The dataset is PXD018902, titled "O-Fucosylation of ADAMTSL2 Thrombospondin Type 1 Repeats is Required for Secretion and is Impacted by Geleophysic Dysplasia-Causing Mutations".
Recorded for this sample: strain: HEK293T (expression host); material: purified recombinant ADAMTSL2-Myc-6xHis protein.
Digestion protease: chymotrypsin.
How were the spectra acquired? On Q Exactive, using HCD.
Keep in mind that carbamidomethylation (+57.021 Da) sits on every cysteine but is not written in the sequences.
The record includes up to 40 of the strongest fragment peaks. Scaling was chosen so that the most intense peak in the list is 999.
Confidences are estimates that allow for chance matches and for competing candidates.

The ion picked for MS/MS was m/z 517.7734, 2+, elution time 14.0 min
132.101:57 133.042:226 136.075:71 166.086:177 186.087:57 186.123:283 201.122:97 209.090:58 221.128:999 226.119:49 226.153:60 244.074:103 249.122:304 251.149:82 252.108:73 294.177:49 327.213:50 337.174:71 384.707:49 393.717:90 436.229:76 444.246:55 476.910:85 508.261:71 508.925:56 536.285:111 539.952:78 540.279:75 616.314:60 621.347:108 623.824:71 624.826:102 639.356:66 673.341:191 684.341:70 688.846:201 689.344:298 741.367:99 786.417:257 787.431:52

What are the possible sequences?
{"TFLHNAGKF": 0.99}

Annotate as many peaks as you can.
[(166.09, "y1"), (186.09, "internal NA"), (186.12, "internal GK"), (221.13, "a2"), (249.12, "b2"), (251.15, "internal LH"), (252.11, "internal HN"), (294.18, "y2"), (337.17, "y6++"), (393.72, "y7++"), (436.23, "internal LHNA"), (536.29, "y5"), (673.34, "y6"), (684.34, "b6"), (741.37, "b7"), (786.42, "y7")]

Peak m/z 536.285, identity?
mz=536.285; ion=y5; description=the last 5 residues (NAGKF), charge 1+

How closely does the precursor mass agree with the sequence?
Theory gives m/z 517.7745; the error is then -2.2 ppm.

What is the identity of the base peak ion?
m/z 221.128 is labelled a2, which refers to the first 2 residues (TF), charge 1+, minus CO.